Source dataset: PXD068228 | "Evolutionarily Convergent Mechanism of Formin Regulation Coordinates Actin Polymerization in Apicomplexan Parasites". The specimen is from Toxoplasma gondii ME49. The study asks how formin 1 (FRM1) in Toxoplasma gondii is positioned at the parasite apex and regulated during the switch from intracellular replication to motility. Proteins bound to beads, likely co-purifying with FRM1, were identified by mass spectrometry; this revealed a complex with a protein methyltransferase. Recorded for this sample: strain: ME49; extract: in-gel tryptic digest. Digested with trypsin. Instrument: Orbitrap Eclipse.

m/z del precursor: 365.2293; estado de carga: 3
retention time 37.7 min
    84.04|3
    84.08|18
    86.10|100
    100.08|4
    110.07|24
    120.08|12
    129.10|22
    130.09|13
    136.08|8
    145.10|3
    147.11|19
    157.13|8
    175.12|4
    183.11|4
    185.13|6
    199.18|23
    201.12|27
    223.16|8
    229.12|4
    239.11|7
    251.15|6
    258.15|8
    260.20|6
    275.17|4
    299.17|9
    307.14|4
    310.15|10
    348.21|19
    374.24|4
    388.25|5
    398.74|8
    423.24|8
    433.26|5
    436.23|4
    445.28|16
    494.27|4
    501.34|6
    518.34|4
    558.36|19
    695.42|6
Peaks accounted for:
y1: 147.11
y2: 260.20
y3: 374.24
y4: 445.28
y5: 558.36
y6: 695.42
y6 2+: 348.21
y7 2+: 398.74
y1-H2O: 129.10
y1-NH3: 130.09
a2: 199.18
internal-IA-CO: 157.13
internal-IA: 185.13
internal-HI-CO: 223.16
internal-TH: 239.11
internal-HI: 251.15
internal-IAN: 299.17
internal-ATH: 310.15
internal-IATH: 423.24
internal-HIAN: 436.23
immonium K-NH3: 84.08
immonium L/I: 86.10
immonium H: 110.07
Candidates, best first:
1) LIATHIANLK (prob. 98%)
Mass error: +0.5 ppm; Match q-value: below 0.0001; Protein: Rhoptry kinase family protein ROP25 (ROP25, S8GEC6); Position in protein: 1068-1077; Organism: Toxoplasma gondii